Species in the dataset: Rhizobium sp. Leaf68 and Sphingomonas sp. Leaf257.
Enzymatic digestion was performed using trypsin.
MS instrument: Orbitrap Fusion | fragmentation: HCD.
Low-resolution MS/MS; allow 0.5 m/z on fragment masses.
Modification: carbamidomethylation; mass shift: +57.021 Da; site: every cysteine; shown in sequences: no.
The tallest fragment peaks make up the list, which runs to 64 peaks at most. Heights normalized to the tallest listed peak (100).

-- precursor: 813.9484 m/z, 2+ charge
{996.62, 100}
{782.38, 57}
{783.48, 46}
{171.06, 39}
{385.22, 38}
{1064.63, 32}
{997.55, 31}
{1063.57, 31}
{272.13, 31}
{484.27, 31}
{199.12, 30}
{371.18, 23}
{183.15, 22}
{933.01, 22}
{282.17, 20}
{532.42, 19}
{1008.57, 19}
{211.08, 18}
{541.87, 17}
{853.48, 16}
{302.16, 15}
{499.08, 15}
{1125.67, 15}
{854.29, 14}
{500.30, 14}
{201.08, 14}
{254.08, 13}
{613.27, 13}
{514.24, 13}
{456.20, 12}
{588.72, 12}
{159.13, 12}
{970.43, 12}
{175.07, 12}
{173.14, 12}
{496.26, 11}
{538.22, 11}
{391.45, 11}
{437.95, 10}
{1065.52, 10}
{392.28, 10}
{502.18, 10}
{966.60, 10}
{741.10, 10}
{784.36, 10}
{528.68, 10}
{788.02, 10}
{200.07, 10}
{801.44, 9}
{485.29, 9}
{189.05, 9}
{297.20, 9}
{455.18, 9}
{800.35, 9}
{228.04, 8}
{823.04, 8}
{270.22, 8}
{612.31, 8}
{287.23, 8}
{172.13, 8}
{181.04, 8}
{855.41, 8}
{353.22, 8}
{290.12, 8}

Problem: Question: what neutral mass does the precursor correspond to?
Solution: 1625.882 Da, which is the difference m/z − 1.00728 multiplied by 2.

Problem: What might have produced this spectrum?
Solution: {"MGLTVEPVSTQVIPR": 0.99}

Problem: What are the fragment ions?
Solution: b2-H2O at 171.06, y1 at 175.07, b2 at 189.05, y2-H2O at 254.08, y2 at 272.13, b3 at 302.16, y3 at 385.22, y4 at 484.27, y4 isotope at 485.29, b5 at 502.18, y5 at 612.31, b6-H2O at 613.27, y7 at 800.35, y9 at 996.62, y9 isotope at 997.55, y10 at 1125.67